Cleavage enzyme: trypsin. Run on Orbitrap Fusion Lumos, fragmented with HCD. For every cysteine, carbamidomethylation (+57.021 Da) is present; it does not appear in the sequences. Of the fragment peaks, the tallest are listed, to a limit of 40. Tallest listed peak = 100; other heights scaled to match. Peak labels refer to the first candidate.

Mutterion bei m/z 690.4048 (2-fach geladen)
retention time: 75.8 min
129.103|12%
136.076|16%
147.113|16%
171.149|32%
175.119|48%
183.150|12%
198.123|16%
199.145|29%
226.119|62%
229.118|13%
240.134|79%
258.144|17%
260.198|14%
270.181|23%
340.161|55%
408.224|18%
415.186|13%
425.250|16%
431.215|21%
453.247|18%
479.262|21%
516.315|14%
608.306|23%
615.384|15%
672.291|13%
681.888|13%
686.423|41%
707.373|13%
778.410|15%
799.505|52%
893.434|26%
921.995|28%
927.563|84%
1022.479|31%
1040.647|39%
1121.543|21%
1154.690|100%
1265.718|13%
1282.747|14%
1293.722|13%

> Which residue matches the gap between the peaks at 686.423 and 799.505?
Taking the difference yields 113.082, in agreement with leucine or isoleucine (L/I), residue mass 113.084.

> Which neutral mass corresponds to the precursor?
1378.795 Da = 2 × (m/z − 1.00728).

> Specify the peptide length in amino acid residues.
It contains 12 residues.

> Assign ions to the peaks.
175.119: y_1 +R, 516.315: y_4 +IID, 615.384: y_5 +V, 686.423: y_6 +A, 799.505: y_7 +L, 927.563: y_8 +Q, 1040.647: y_9 +I, 1154.690: y_10 +N, 1282.747: y_11 +Q, 226.119: b_2 +PQ, 340.161: b_3 +N, 453.247: b_4 +I, 1265.718: y_11-NH3, 198.123: a_2, 425.250: a_4, 681.888: precursor-NH3^2+, 229.118: ID internal

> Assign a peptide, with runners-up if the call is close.
PQNIQLAVIIDR
Posterior probability: 0.99

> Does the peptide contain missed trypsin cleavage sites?
None.

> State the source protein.
Bifunctional protein PyrR (pyrR, Q2RK44), residues 127 to 138.

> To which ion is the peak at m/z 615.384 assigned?
The peak at m/z 615.384 is the ion y_5, which here means the last 5 residues (VIIDR), charge 1+.